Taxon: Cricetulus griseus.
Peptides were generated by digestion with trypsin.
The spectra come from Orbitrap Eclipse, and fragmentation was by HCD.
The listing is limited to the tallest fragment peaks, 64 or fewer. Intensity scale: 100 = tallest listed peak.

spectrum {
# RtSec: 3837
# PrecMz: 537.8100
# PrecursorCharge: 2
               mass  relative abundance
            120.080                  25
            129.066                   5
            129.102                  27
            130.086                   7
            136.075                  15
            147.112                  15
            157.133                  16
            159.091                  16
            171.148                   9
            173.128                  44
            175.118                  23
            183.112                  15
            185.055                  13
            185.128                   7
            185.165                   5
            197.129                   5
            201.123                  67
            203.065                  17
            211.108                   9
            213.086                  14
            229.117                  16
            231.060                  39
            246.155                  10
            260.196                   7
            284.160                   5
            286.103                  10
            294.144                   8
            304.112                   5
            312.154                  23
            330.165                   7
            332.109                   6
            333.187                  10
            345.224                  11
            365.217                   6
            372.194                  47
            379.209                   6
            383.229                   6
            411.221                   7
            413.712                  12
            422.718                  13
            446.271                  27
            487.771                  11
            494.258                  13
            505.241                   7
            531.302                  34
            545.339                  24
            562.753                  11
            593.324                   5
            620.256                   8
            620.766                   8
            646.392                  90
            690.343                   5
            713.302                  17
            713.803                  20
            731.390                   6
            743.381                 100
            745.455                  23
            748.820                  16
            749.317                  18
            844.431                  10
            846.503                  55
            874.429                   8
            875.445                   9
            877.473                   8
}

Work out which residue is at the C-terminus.
The residue is arginine (R).

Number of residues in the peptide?
Length: 10 residues.

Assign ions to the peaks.
y1+ at 175.118, a2+ at 201.123, b2-H2O+ at 211.108, b2+ at 229.117, b3-H2O+ at 312.154, b3+ at 330.165, y3+ at 333.187, b4-H2O+ at 411.221, y4+ at 446.271, y5+ at 545.339, y6+ at 646.392, y7+ at 745.455, y8+ at 846.503

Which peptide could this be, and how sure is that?
  EVTVTVLASR (0.99)